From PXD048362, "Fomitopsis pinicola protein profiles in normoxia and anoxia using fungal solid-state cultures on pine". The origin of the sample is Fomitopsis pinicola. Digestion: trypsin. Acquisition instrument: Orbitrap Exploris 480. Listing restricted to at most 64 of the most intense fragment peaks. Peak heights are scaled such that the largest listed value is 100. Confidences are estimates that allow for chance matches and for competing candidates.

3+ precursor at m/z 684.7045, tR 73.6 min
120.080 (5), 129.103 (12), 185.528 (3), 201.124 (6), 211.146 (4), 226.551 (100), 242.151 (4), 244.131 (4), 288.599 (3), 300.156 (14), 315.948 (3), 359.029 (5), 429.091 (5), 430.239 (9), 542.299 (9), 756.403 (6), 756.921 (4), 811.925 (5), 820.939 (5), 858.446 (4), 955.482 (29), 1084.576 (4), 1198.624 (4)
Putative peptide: ADILQTVLDKPEEGLPASR - fairly high, 90%
Precursor mass error: +0.9 ppm; Share of listed intensity explained: 32%; Backbone bonds with an ion: 7 of 18; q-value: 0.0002
Peak assignments:
- b_3, 300.156
- y_4, 430.239
- y_10²⁺, 542.299
- y_14²⁺, 756.403
- b_15²⁺, 811.925
- y_8, 858.446
- y_9, 955.482
- y_11, 1198.624